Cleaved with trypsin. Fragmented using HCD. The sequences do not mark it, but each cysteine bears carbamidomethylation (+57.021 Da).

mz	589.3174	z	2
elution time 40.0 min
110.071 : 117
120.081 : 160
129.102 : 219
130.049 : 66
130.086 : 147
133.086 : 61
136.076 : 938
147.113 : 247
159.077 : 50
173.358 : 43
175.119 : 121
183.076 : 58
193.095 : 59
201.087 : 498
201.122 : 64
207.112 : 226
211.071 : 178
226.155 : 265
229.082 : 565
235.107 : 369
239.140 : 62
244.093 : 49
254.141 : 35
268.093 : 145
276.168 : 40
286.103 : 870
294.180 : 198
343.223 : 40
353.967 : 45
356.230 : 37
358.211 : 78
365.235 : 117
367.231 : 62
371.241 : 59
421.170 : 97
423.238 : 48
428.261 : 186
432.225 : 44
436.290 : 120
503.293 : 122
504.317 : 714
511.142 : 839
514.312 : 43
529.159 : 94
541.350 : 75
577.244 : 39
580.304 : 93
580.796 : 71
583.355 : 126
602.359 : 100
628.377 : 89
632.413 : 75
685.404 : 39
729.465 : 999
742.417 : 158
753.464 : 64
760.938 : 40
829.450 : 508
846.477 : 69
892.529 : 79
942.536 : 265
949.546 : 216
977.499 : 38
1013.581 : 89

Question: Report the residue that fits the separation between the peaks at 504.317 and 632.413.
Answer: The interval measures 128.096 and matches lysine (K), residue mass 128.095.

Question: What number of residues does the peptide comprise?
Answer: Length: 10 residues.

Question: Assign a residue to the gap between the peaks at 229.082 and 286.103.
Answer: Here the gap is 57.021, a match for glycine (G) with its residue mass of 57.021.

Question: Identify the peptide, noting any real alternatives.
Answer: [+42.0106]-DAGYPKPIFK (confidence 0.99)

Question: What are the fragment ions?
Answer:
y1+: 147.113
y2+: 294.180
y4+: 504.317
y5+: 632.413
y6+: 729.465
y6++: 365.235
y7+: 892.529
y8+: 949.546
b2+: 229.082
b3+: 286.103
y1-H2O+: 129.102
y1-NH3+: 130.086
y2-H2O+: 276.168
b2-H2O+: 211.071
b3-H2O+: 268.093
a1+: 130.049
a2+: 201.087
precursor-NH3++: 580.796
int(PK): 226.155
int(PIF): 358.211
int(PKPI): 436.290
int(PKPIF): 583.355
Imm-F: 120.081
Imm-Y: 136.076

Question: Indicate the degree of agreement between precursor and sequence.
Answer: The m/z calculates to 589.3162, so the error is +2.0 ppm.